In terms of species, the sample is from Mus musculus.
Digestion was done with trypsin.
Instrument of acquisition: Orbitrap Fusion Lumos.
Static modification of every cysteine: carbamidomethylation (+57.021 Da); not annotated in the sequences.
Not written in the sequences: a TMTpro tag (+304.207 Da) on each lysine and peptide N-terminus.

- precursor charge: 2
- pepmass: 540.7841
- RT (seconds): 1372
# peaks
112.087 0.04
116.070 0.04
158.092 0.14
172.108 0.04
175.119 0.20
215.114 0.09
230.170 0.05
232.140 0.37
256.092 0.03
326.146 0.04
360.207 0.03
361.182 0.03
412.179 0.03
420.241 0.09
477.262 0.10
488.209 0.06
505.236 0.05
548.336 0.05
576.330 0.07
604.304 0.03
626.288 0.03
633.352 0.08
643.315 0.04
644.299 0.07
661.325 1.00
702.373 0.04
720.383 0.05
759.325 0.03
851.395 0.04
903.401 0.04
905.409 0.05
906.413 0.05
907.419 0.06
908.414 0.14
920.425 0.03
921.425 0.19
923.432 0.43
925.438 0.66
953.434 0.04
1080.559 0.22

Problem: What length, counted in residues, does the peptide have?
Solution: Its length is 8 residues.

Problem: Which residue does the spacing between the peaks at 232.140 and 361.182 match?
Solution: The two peaks differ by 129.042; this matches glutamate (E), residue mass 129.043.

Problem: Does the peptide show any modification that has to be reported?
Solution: No, nothing to report.

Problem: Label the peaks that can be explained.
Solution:
y1	175.119
y2	232.140
y3	361.182
y5	505.236
y6	604.304
y7	661.325
b1	420.241
b2	477.262
b3	576.330
b4	633.352
b5	720.383
y1-17	158.092
y2-17	215.114
y5-17	488.209
y7-18	643.315
y7-17	644.299
b5-18	702.373
a3	548.336
parent	1080.559
imm R-17	112.087

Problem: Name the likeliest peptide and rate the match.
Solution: DGVGSEGR
Reliability: secure
Other possibilities: n/a